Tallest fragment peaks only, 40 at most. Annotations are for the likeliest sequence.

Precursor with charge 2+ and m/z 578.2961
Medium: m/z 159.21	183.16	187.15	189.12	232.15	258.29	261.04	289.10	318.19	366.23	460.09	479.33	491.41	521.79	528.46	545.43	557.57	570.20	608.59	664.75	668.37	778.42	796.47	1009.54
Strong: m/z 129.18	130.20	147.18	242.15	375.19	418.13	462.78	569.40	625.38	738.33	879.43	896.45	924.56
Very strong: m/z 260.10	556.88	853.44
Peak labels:
147.18,y(1) +K
260.10,y(2) +I
375.19,y(3) +D
625.38,y(5) +HL
738.33,y(6) +L
924.56,y(8) +GE
462.78,y(8)^2
528.46,y(9)^2 +M
232.15,b(2) +[Carbamyl]-GM
289.10,b(3) +G
418.13,b(4) +E
668.37,b(6) +LH
896.45,b(8) +LD
1009.54,b(9) +I
129.18,y(1)-H2O
242.15,y(2)-H2O
569.40,parent-H2O^2
Proposed sequence: [Carbamyl]-GMGELHLDIK
Probability: 0.80
Close rivals: anything else (0.20)

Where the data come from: The specimen is from Methylorubrum extorquens PA1. Recorded for this sample: strain: PA1; material: bacterial cells. The proteins underwent trypsin digestion. How were the spectra acquired? On Orbitrap Fusion, using HCD. Fragment tolerance: 0.5 m/z.